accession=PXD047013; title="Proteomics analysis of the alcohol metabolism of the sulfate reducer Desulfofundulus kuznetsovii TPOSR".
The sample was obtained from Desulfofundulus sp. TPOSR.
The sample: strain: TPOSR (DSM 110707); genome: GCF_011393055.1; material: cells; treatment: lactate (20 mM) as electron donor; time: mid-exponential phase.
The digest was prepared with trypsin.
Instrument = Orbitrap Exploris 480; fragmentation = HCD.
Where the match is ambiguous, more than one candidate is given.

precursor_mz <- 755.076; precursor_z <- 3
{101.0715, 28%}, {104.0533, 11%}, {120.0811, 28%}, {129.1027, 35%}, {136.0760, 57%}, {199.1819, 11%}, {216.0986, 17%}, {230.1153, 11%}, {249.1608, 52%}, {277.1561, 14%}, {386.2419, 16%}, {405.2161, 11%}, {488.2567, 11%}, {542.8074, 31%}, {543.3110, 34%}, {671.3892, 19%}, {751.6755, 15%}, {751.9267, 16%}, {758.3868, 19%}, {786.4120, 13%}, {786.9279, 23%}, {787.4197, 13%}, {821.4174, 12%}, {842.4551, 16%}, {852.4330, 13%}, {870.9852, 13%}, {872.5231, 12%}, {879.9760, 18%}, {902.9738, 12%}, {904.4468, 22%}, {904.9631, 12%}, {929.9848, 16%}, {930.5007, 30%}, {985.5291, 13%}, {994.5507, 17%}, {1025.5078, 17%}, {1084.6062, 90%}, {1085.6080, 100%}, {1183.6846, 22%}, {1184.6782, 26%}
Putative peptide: YLQTSVSGMIVPDDIVERLK
Certainty: 0.90
Monoisotopic mass: 2262.1930 Da; Matched intensity: 58%; Backbone bonds with an ion: 5 of 19; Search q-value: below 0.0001; From protein: Methylenetetrahydrofolate reductase (SAMN02745219_00964, A0A1M6DLP4); Position in protein: 232-251; Neutral mass: 2262.206 Da
Interpreted peaks: 101.0715: imm. Q, 104.0533: imm. M, 129.1027: y1-H2O, 136.0760: imm. Y, 249.1608: a2, 277.1561: b2, 405.2161: b3, 488.2567: b4-H2O, 542.8074: y9 2+, 543.3110: y9 2+ 13C, 872.5231: y7, 985.5291: y18-NH3 2+, 1084.6062: y9, 1085.6080: y9 13C, 1183.6846: y10, 1184.6782: y10 13C